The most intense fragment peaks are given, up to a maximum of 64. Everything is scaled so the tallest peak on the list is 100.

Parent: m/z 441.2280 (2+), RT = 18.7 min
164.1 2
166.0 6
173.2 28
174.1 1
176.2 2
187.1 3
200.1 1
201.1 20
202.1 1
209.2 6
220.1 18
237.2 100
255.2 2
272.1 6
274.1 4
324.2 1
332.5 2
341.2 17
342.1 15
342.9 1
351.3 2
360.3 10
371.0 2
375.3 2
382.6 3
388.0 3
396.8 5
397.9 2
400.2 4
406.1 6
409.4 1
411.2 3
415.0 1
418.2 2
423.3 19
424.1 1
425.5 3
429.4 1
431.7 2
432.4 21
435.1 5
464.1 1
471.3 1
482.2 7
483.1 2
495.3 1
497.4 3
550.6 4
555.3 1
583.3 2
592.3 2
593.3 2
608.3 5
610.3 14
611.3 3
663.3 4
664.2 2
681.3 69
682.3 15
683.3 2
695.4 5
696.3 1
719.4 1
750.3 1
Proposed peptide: SIAQAHSPA
Reliability: 99%
Mods: none; Molecular formula: C37H60N12O13; Precursor error: +1.3 ppm; Bond coverage: 6 of 8; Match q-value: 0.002; Organism: Homo sapiens; Precursor neutral mass: 880.441 Da
Marked peaks: a2 (173.2), y2 (187.1), b2 (201.1), b3 (272.1), y3 (274.1), y7++ (341.2), b4 (400.2), y4 (411.2), parent-H2O++ (432.4), y5 (482.2), y5 13C (483.1), b6 (608.3), y6 (610.3), y6 13C (611.3), y7-H2O (663.3), y7 (681.3), y7 13C (682.3), b7 (695.4), b7 13C (696.3)

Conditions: The biological source of the sample is Homo sapiens. Proteins were subjected to digestion with chymotrypsin. Precursor fragmentation: CID. Fragment masses are of low resolution, good to about 0.5 m/z.